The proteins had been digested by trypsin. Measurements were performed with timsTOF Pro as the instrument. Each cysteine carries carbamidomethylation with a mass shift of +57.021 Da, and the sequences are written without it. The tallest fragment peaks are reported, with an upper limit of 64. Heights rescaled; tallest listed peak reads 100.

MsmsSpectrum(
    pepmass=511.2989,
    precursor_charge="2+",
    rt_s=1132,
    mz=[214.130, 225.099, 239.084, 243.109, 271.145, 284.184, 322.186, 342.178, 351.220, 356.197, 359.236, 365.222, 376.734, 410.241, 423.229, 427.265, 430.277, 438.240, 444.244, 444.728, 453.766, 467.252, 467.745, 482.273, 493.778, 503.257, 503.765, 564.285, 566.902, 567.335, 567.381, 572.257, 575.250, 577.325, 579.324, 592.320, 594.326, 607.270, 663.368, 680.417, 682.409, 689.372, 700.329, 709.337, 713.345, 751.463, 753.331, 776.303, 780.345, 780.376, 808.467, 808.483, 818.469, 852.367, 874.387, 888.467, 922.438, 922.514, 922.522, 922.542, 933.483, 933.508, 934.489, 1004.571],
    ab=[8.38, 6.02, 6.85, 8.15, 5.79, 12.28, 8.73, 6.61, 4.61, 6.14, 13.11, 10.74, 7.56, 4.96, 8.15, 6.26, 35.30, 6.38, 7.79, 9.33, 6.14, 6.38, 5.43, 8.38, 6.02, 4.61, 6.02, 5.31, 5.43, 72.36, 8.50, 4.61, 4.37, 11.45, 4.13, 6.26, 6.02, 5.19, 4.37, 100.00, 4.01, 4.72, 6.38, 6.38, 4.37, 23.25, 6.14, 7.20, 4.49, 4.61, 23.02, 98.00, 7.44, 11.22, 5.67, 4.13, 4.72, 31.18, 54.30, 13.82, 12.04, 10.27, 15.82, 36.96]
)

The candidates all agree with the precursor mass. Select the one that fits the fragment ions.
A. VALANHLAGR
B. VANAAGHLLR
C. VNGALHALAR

C = VNGALHALAR.

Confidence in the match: very high, 99%
Fragment assignments: NGA internal = 243.109, b3 = 271.145, ALH internal = 322.186, b4 = 342.178, y3 = 359.236, y4 = 430.277, b5-NH3 = 438.240, y5 = 567.335, b6 = 592.320, b7 = 663.368, y6 = 680.417, y7 = 751.463, y8 = 808.483, y9 = 922.522